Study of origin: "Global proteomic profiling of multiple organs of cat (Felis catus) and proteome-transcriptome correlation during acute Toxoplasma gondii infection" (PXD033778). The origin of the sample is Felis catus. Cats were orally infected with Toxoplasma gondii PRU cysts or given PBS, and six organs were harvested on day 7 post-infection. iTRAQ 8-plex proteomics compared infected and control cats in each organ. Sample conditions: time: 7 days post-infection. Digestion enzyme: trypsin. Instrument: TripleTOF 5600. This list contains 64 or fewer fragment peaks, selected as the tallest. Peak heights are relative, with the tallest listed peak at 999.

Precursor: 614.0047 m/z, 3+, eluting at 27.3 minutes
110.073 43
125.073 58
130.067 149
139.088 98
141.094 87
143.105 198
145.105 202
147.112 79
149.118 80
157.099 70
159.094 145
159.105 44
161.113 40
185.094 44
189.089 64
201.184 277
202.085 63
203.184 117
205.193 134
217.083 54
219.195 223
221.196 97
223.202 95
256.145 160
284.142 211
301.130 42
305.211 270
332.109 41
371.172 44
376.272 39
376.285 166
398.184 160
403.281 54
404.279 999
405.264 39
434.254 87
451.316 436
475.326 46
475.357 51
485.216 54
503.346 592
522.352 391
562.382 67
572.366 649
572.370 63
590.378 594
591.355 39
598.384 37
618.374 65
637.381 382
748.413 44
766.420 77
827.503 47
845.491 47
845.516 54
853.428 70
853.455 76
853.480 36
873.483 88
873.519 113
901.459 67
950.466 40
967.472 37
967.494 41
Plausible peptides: {"[iTRAQ8plex]-VVSPWNSEDAK[iTRAQ8plex]": "very strong"}
Chemical formula: C68[13C]14H130N20[15N]2O25
Theoretical neutral mass: 1838.9988 Da
Mass error: -3.5 ppm
Protein match: Pyruvate dehydrogenase E1 component subunit beta (PDHB, A0ABI7YSZ8)
Residues: 174-184
Organism: Felis catus
Precursor neutral mass: 1838.992 Da
Fragment annotation:
  451.316 y1 +K[iTRAQ8plex]
  522.352 y2 +A
  637.381 y3 +D
  766.420 y4 +E
  853.455 y5 +S
  967.494 y6 +N
  404.279 b1 +[iTRAQ8plex]-V
  503.346 b2 +V
  590.378 b3 +S
  873.519 b5 +PW
  748.413 y4-H2O
  950.466 y6-NH3
  572.370 b3-H2O
  376.285 a1
  475.357 a2
  562.382 a3
  845.516 a5
  301.130 WN internal
  332.109 SED internal
  371.172 SPW internal
  159.094 W immonium
  305.211 intact tag